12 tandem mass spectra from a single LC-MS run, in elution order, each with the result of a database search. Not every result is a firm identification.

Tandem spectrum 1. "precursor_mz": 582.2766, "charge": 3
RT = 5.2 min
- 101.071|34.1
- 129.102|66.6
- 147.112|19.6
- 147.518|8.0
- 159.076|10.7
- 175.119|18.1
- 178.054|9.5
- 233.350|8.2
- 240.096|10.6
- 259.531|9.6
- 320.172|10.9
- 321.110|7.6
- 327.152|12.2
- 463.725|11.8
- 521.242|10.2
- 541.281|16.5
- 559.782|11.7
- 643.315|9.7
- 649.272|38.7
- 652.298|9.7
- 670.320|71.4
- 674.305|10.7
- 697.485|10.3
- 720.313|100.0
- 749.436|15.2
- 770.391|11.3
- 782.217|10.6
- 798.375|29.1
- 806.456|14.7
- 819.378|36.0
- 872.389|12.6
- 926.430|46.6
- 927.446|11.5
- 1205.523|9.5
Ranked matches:
#1 RVNNGEQQVATS(fo)EER (60%)
#2 RVNNGEQQVAT(fo)SEER (25%)
Ions assigned (first sequence): 101.071 (imm Q); 175.119 (y1); 327.152 (b6-NH3^2+); 463.725 (b8^2+); 541.281 (b5); 649.272 (y5); 670.320 (b6); 720.313 (y6); 798.375 (b7); 819.378 (y7); 926.430 (b8)

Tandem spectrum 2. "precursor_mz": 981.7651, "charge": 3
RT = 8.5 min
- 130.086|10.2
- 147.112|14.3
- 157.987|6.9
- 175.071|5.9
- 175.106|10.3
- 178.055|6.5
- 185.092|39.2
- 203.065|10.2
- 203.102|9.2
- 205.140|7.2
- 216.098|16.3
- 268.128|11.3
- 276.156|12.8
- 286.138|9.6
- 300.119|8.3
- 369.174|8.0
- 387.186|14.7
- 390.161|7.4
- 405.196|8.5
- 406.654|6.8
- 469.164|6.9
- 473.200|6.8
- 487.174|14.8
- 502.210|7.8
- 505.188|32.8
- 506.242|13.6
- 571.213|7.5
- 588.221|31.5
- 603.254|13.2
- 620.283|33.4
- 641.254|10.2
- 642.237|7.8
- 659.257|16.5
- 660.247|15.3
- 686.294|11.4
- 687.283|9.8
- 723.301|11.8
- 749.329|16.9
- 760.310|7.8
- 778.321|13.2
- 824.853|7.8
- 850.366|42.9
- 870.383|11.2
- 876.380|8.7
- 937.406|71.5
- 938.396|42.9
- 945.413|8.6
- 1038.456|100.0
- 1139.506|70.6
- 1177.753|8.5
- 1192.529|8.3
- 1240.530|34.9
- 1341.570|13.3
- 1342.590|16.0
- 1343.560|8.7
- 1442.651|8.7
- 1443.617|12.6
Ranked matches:
#1 DSSNTTATTTTTDTTTTTTTSTENTEEK isolated at M+2 (99%)
Modified residues: none | Theoretical neutral mass: 2940.2691 Da | Matched intensity: 66%
Ions assigned: 130.086 (y1-NH3); 147.112 (y1); 175.071 (a2); 203.065 (b2); 203.102 (y3^2+); 216.098 (internal NT); 276.156 (y2); 387.186 (y3-H2O); 390.161 (internal SSNT); 405.196 (y3); 487.174 (b5-H2O); 505.188 (b5); 506.242 (y4); 588.221 (b6-H2O); 603.254 (y5-NH3); 620.283 (y5); 659.257 (b7-H2O); 660.247 (b7-NH3); 749.329 (y6); 760.310 (b8-H2O); 778.321 (b8); 850.366 (y7); 937.406 (y8); 1038.456 (y9); 1139.506 (y10); 1240.530 (y11); 1442.651 (y13)

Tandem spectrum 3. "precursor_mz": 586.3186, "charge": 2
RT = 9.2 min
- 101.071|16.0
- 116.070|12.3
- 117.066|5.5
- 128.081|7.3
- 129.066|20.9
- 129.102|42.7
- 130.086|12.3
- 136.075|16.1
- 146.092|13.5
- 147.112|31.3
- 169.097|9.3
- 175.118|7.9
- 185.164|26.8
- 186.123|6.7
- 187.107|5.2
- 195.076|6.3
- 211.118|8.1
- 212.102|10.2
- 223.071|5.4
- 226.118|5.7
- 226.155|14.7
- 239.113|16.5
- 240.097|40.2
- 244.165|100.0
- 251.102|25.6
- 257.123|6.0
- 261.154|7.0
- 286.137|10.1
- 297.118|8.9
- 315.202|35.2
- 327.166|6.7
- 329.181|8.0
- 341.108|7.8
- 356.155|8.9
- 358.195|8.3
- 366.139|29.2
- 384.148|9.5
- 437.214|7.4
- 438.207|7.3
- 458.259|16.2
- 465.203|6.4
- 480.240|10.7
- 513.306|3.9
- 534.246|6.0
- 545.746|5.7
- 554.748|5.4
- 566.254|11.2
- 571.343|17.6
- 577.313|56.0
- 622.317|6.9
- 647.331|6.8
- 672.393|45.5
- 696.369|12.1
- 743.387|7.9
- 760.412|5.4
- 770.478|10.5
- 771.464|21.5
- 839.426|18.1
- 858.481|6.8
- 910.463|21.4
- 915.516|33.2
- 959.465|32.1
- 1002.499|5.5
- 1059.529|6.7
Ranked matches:
#1 QQGSVTLE(me)APK (90%)
Modified residues: methylation on E8 | Theoretical neutral mass: 1170.6245 Da | Matched intensity: 60%
Ions assigned: 101.071 (a1); 129.102 (y1-H2O); 130.086 (y1-NH3); 147.112 (y1); 169.097 (internal AP); 187.107 (internal SV); 226.155 (y2-H2O); 239.113 (b2-H2O); 240.097 (b2-NH3); 244.165 (y2); 257.123 (b2); 297.118 (b3-NH3); 315.202 (y3); 358.195 (internal TLE(me)); 384.148 (b4-NH3); 458.259 (y4); 571.343 (y5); 577.313 (parent-H2O^2+); 672.393 (y6); 696.369 (b7-H2O); 771.464 (y7); 839.426 (b8-H2O); 858.481 (y8); 910.463 (b9-H2O); 915.516 (y9)

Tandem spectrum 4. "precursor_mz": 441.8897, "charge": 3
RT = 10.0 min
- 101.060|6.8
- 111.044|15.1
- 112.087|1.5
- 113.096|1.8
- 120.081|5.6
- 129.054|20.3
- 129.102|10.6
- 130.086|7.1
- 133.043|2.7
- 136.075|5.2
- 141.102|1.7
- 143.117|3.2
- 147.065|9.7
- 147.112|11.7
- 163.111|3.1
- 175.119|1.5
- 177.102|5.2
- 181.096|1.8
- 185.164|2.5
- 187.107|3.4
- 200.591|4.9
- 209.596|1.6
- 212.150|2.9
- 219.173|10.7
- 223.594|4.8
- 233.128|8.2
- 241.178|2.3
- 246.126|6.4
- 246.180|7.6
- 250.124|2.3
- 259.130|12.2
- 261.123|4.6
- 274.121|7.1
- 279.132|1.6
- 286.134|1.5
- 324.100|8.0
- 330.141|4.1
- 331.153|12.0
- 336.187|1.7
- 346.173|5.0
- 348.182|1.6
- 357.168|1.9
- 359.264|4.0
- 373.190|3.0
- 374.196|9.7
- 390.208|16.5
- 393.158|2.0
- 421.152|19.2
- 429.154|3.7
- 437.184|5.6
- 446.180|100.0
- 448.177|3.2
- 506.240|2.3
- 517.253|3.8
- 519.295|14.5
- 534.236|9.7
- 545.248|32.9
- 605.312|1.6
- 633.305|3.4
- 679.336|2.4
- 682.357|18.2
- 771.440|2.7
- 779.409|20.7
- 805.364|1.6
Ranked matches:
#1 (carb)-RMDVPYC(cam)IVK (90%)
Modified residues: carbamylation on the N-terminus and carbamidomethylation on C7 | Theoretical neutral mass: 1322.6475 Da | Matched intensity: 69%
Ions assigned: 112.087 (imm R-NH3); 129.102 (y1-H2O); 130.086 (y1-NH3); 133.043 (imm C(cam)); 136.075 (imm Y); 147.112 (y1); 223.594 (b3^2+); 233.128 (internal PY-CO); 246.126 (internal C(cam)I-CO); 246.180 (y2); 261.123 (internal PY); 274.121 (internal C(cam)I); 324.100 (internal YC(cam)); 331.153 (b2); 359.264 (y3); 373.190 (internal C(cam)IV); 390.208 (y6^2+); 421.152 (internal PYC(cam)); 429.154 (b3-NH3); 437.184 (internal YC(cam)I); 446.180 (b3); 517.253 (a4); 519.295 (y4); 534.236 (internal PYC(cam)I); 545.248 (b4); 633.305 (internal PYC(cam)IV); 682.357 (y5); 779.409 (y6); 805.364 (b6)

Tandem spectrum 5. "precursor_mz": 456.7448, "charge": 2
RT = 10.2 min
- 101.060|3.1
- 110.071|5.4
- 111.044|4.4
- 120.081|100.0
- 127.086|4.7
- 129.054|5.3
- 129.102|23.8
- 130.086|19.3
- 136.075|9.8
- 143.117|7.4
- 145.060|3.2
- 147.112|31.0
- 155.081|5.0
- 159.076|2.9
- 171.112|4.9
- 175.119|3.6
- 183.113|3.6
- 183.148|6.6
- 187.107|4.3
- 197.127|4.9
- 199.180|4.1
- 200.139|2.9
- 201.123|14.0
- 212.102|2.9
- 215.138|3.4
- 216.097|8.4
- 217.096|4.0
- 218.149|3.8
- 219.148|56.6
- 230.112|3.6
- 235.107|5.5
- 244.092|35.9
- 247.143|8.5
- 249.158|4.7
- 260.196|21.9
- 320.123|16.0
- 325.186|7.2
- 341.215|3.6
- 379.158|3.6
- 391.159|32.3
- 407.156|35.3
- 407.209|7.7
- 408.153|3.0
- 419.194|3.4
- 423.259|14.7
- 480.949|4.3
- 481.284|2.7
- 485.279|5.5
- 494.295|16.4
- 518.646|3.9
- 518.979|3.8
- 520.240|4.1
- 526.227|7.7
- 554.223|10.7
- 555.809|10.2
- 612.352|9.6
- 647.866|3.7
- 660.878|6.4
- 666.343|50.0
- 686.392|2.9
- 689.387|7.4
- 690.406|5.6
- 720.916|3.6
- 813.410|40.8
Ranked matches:
#1 VFD(cam)AYIK (90%)
Modified residues: carbamidomethylation on D3 | Theoretical neutral mass: 911.4753 Da | Matched intensity: 73%
Ions assigned: 120.081 (imm F); 129.102 (y1-H2O); 130.086 (y1-NH3); 136.075 (imm Y); 147.112 (y1); 216.097 (internal D(cam)A-CO); 219.148 (a2); 235.107 (internal AY); 244.092 (internal D(cam)A); 247.143 (b2); 260.196 (y2); 320.123 (internal FD(cam)); 391.159 (internal FD(cam)A); 407.156 (internal D(cam)AY); 407.209 (y6^2+); 419.194 (b3); 423.259 (y3); 494.295 (y4); 520.240 (internal D(cam)AYI); 554.223 (internal FD(cam)AY); 666.343 (y5); 813.410 (y6)

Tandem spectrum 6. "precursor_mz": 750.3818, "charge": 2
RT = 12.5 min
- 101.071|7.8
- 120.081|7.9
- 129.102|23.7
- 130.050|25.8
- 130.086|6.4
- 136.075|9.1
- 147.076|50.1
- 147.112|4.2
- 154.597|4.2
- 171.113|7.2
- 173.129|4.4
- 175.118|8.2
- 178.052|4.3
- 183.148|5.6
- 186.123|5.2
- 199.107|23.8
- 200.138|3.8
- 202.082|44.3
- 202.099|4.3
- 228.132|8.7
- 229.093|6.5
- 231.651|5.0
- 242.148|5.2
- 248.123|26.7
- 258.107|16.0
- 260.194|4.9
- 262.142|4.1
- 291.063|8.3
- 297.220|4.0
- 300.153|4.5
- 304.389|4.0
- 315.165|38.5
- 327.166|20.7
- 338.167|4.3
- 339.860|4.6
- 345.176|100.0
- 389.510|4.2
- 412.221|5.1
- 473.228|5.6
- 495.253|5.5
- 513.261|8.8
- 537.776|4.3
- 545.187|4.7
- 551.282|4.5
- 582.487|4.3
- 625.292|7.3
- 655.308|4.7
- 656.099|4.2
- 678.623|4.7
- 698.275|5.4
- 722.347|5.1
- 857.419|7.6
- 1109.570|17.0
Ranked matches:
#1 SNLVNNPISSQPTQ isolated at M+1 (99%)
Modified residues: none | Theoretical neutral mass: 1497.7423 Da | Matched intensity: 63%
Ions assigned: 101.071 (imm Q); 130.050 (y1-NH3); 147.076 (y1); 171.113 (internal PT-CO); 199.107 (internal PT); 200.138 (internal NL-CO); 202.082 (b2); 228.132 (internal NL); 229.093 (internal NN); 248.123 (y2); 315.165 (b3); 327.166 (y3-H2O); 345.176 (y3); 412.221 (internal NPIS); 473.228 (y4); 625.292 (b6-NH3); 722.347 (b7-NH3)

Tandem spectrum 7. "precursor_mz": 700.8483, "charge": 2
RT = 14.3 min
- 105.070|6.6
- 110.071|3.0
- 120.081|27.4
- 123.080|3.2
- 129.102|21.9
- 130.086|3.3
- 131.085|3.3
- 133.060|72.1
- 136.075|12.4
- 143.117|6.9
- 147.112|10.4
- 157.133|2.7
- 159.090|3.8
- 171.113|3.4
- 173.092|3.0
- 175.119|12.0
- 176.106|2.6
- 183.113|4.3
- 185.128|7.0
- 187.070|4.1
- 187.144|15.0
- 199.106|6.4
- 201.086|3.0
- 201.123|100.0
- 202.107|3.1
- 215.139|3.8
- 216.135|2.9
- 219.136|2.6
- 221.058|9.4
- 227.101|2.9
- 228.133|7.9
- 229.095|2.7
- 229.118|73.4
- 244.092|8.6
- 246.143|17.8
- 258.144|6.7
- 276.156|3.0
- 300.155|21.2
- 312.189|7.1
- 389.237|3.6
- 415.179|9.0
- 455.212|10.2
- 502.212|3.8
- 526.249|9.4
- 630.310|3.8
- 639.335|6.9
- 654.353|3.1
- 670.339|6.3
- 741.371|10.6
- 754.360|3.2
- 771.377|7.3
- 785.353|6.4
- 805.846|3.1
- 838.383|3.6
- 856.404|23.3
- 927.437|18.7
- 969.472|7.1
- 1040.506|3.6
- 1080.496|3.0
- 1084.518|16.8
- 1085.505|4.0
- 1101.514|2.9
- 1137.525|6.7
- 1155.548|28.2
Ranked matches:
#1 DLADSKPELDALN (99%)
Modified residues: none | Theoretical neutral mass: 1399.6831 Da | Matched intensity: 64%
Ions assigned: 133.060 (y1); 157.133 (internal LA-CO); 185.128 (internal LA); 187.070 (internal AD); 199.106 (internal PE-CO); 201.123 (a2); 216.135 (internal SK); 227.101 (internal PE); 228.133 (y2-H2O); 229.118 (b2); 246.143 (y2); 300.155 (b3); 415.179 (b4); 455.212 (internal PELD); 502.212 (b5); 526.249 (internal PELDA); 630.310 (b6); 639.335 (internal PELDAL); 754.360 (y7-NH3); 771.377 (y7); 838.383 (b8-H2O); 856.404 (b8); 969.472 (b9); 1084.518 (b10); 1137.525 (b11-H2O); 1155.548 (b11)

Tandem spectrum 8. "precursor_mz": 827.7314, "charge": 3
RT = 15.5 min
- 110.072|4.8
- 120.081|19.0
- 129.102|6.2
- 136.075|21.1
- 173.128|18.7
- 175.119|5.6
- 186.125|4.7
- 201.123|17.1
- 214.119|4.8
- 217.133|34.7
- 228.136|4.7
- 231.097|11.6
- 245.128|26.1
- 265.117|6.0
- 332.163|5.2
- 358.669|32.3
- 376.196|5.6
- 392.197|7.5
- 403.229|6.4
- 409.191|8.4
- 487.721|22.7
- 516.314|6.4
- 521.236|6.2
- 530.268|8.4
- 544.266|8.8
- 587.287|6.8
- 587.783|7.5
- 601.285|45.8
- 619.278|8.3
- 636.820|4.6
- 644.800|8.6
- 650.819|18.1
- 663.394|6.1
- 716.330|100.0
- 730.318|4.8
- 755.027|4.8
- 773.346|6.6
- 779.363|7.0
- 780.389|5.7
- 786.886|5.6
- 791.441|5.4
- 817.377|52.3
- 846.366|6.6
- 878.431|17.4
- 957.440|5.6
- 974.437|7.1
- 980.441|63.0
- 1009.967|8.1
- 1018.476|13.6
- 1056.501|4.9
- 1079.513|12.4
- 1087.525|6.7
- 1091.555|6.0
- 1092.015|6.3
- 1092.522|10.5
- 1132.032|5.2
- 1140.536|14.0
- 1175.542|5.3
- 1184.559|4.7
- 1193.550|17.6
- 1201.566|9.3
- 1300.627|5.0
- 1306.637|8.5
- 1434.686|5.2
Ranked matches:
#1 ISPFFETSHQLNVYTPNENSR isolated at M+1 (99%)
Modified residues: none | Theoretical neutral mass: 2479.1768 Da | Matched intensity: 69%
Ions assigned: 110.072 (imm H); 120.081 (imm F); 136.075 (imm Y); 173.128 (a2); 175.119 (y1); 186.125 (internal NV-CO); 201.123 (b2); 214.119 (internal NV); 217.133 (internal PF-CO); 228.136 (internal LN); 231.097 (internal ET); 245.128 (internal PF); 265.117 (internal YT); 332.163 (internal SPF); 358.669 (y6^2+); 376.196 (y3); 392.197 (internal PFF); 409.191 (y7^2+); 521.236 (internal PFFE); 587.783 (b10^2+); 619.278 (y5); 716.330 (y6); 817.377 (y7); 980.441 (y8); 1009.967 (y17-NH3^2+); 1018.476 (y17^2+); 1079.513 (y9); 1092.015 (y18^2+); 1092.522 (y18^2+ 13C); 1132.032 (y19-NH3^2+); 1140.536 (y19^2+); 1175.542 (y10-H2O); 1193.550 (y10); 1306.637 (y11); 1434.686 (y12)

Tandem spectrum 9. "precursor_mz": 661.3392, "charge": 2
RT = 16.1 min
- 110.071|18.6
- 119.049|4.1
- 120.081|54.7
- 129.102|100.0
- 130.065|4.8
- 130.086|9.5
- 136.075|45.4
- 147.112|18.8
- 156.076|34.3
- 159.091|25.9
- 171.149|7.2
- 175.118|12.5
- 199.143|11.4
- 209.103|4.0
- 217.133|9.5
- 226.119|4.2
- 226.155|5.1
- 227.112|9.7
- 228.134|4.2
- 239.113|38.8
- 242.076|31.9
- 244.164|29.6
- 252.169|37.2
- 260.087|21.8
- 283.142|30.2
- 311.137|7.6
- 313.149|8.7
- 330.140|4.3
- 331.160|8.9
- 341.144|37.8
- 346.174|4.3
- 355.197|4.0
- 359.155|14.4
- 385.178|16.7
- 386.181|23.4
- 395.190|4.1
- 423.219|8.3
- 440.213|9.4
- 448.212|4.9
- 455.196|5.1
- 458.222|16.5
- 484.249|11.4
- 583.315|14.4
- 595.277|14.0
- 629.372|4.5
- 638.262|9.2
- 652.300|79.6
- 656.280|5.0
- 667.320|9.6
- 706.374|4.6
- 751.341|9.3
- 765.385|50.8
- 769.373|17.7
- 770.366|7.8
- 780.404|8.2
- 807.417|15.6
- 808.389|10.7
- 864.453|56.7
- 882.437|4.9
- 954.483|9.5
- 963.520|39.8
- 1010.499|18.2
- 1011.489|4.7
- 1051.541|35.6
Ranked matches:
#1 DGSVVVLGFTD(cam)R (75%)
Ions assigned: 120.081 (imm F); 175.118 (y1); 242.076 (b3-H2O); 260.087 (b3); 330.140 (y2-NH3); 331.160 (a4); 341.144 (b4-H2O); 359.155 (b4); 440.213 (b5-H2O); 448.212 (y3); 458.222 (b5); 595.277 (y4); 652.300 (y5); 765.385 (y6); 864.453 (y7); 963.520 (y8)

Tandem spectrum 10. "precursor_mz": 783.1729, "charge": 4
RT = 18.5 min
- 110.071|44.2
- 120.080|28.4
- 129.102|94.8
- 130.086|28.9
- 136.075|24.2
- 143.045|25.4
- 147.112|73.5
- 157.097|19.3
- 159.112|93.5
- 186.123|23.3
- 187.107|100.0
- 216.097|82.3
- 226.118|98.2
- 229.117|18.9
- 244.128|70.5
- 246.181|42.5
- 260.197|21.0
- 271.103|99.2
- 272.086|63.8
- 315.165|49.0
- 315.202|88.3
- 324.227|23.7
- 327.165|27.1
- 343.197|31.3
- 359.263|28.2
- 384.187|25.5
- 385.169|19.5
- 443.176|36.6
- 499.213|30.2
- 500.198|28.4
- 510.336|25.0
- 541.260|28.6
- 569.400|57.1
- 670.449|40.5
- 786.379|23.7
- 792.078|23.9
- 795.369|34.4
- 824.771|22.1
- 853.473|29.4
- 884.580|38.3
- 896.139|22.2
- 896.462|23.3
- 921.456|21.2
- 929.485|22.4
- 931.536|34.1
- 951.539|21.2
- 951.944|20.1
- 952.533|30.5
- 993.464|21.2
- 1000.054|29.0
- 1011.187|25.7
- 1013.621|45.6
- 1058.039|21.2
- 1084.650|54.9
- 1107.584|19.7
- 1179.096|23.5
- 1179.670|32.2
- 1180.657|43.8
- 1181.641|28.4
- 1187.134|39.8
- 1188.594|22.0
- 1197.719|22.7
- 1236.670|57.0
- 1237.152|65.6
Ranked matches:
#1 VSGVTNVVC(cam)VDHPTLEHSLAETITPIIVK isolated at M+1 (98%)
Modified residues: carbamidomethylation on C9 | Theoretical neutral mass: 3127.6587 Da | Matched intensity: 57%
Ions assigned: 110.071 (imm H); 129.102 (y1-H2O); 130.086 (y1-NH3); 147.112 (y1); 157.097 (internal GV); 159.112 (a2); 187.107 (b2); 216.097 (internal TN); 226.118 (b3-H2O); 244.128 (b3); 246.181 (y2); 315.165 (internal VTN); 315.202 (a4); 324.227 (internal PII); 343.197 (b4); 359.263 (y3); 541.260 (b6-NH3); 569.400 (y5); 670.449 (y6); 824.771 (y22^3+); 884.580 (y8); 929.485 (y25^3+); 931.536 (y17^2+); 1000.054 (y18^2+); 1013.621 (y9); 1084.650 (y10); 1187.134 (y21^2+); 1236.670 (y22^2+)

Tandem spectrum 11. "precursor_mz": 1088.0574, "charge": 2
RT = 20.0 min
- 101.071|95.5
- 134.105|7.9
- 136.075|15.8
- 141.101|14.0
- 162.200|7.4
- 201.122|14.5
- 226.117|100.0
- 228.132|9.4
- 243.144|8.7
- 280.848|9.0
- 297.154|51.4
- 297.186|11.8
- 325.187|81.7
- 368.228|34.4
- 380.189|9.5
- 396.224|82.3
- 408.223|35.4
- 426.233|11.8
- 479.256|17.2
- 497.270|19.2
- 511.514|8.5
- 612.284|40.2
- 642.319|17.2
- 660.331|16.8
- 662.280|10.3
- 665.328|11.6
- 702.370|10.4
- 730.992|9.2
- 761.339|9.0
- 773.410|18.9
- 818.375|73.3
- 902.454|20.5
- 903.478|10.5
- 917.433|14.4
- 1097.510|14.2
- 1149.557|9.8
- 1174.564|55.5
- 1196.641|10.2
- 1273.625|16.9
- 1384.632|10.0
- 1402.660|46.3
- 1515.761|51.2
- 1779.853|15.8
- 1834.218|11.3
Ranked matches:
#1 APQVTYLEVGSLVGHNGFVTS (90%)
Modified residues: none | Theoretical neutral mass: 2174.1008 Da | Matched intensity: 79%
Ions assigned: 101.071 (imm Q); 136.075 (imm Y); 141.101 (a2); 201.122 (internal VT); 226.117 (internal PQ); 228.132 (internal QV); 297.154 (b3); 325.187 (internal PQV); 368.228 (a4); 396.224 (b4); 426.233 (internal PQVT); 479.256 (b5-H2O); 497.270 (b5); 642.319 (b6-H2O); 660.331 (b6); 761.339 (y7); 773.410 (b7); 818.375 (y8); 902.454 (b8); 917.433 (y9); 1174.564 (y12); 1273.625 (y13); 1402.660 (y14); 1515.761 (y15); 1779.853 (y17)

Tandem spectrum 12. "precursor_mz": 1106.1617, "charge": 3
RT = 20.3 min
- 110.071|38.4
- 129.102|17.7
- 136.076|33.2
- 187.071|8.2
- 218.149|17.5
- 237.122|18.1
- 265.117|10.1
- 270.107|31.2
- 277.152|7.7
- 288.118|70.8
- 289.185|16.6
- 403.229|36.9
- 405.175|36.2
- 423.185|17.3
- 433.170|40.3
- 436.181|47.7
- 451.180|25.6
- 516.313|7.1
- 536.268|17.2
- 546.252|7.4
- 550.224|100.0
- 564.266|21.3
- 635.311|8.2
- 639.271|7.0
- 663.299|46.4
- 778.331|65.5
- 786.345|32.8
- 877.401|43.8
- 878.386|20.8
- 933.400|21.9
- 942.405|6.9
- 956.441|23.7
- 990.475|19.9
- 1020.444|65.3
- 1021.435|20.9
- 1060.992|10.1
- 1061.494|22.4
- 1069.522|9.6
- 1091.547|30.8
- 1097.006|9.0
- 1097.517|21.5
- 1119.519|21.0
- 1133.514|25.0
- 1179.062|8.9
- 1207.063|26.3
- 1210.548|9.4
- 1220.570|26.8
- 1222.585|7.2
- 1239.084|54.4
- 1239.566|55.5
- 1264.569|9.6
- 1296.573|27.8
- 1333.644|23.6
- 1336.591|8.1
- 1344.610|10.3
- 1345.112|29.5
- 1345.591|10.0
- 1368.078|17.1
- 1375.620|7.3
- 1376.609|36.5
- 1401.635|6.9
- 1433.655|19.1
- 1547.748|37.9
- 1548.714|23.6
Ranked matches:
#1 ADTYLC(cam)DGPSDSTVTNKDELISFFTEM(ox)SR isolated at M+1 (90%)
Modified residues: carbamidomethylation on C6 and oxidation on M27 | Theoretical neutral mass: 3314.4595 Da | Matched intensity: 42%
Ions assigned: 136.076 (imm Y); 187.071 (b2); 270.107 (b3-H2O); 288.118 (b3); 423.185 (a4); 433.170 (b4-H2O); 451.180 (b4); 536.268 (a5); 546.252 (b5-H2O); 564.266 (b5); 639.271 (y5); 786.345 (y6); 933.400 (y7); 956.441 (y8-CH4SO); 1020.444 (y8); 1060.992 (y18^2+); 1061.494 (y18^2+ 13C); 1069.522 (y9-CH4SO); 1133.514 (y9); 1210.548 (y21^2+); 1239.084 (y22^2+); 1296.573 (y23^2+); 1344.610 (y24-CH4SO^2+); 1345.112 (y24-CH4SO^2+ 13C); 1368.078 (y24-NH3^2+); 1376.609 (y24^2+)

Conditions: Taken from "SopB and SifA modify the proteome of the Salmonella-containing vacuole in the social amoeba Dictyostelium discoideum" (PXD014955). Species in the dataset: Dictyostelium discoideum and Salmonella enterica subsp. enterica serovar Typhimurium str. 14028S. The sample: fraction: gel slice 7. Protease used: trypsin. Setup: Q Exactive, HCD.